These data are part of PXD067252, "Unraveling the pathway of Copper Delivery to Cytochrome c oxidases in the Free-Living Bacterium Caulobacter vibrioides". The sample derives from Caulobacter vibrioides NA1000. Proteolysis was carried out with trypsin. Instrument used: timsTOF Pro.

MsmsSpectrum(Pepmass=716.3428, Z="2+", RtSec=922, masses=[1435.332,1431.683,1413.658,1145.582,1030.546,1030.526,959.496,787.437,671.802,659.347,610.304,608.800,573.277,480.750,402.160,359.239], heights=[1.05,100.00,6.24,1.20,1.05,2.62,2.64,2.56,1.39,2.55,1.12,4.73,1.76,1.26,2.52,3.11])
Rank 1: TNADAGDKANDAIR
Posterior probability: 99%
Also possible: none found
Mods: none
Molecular formula: C56H94N20O24
Mass error: -2.7 ppm
Intensity explained: 90%
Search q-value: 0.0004
Species: Caulobacter vibrioides
Measured neutral mass: 1430.671 Da
Peaks accounted for:
* 359.239 = y3
* 659.347 = y6
* 787.437 = y7
* 959.496 = y9
* 1030.526 = y10
* 573.277 = y11 2+
* 608.800 = y12 2+
* 402.160 = b4
* 1431.683 = parent